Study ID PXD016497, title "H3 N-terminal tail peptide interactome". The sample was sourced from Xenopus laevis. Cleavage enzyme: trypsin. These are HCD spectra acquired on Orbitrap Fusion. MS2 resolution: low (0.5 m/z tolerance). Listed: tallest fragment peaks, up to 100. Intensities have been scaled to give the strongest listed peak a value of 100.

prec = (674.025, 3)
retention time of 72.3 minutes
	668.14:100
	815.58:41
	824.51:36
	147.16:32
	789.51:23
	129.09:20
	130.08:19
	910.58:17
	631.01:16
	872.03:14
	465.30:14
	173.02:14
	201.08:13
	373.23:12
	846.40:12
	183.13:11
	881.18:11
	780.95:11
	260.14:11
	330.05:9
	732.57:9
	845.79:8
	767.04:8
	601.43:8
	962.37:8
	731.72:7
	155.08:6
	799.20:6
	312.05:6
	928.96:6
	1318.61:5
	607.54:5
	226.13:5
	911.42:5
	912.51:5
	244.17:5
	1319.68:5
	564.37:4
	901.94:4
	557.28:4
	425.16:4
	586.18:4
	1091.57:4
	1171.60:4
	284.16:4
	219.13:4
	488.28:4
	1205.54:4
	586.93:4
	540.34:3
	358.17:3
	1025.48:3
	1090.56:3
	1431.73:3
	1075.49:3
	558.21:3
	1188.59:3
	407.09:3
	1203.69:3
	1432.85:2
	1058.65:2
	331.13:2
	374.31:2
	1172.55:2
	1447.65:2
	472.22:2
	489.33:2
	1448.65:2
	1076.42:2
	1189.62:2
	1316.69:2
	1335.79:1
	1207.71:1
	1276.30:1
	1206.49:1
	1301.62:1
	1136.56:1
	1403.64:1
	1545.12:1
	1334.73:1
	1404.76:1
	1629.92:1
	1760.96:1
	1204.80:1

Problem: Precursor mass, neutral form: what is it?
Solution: 2019.053 Da = 3 × (m/z − 1.00728).

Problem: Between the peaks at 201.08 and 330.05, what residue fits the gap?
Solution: It works out to 128.97, which fits glutamate (E) (residue mass 129.04).

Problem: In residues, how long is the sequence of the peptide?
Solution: Peptide length = 17 residues.

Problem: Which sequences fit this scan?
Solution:
* EAELDKYLEGRVEDIIK	99%

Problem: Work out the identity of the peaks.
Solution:
  147.16 y1
  260.14 y2
  373.23 y3
  488.28 y4
  465.30 y8(2+)
  1058.65 y9
  1171.60 y10
  586.18 y10(2+)
  1334.73 y11
  731.72 y12(2+)
  789.51 y13(2+)
  846.40 y14(2+)
  910.58 y15(2+)
  631.01 y16(3+)
  201.08 b2
  330.05 b3
  962.37 b8
  1091.57 b9
  1403.64 b12
  767.04 b13(2+)
  824.51 b14(2+)
  881.18 b15(2+)
  129.09 y1-18
  183.13 b2-18
  312.05 b3-18
  815.58 b14-18(2+)
  872.03 b15-18(2+)
  173.02 a2
  374.31 y3 13C
  1172.55 y10 13C
  1404.76 b12 13C

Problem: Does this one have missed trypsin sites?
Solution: Uncut after K6 and R11; total 2.

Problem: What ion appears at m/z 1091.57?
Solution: m/z 1091.57 represents b9, namely the first 9 residues (EAELDKYLE), charge 1+.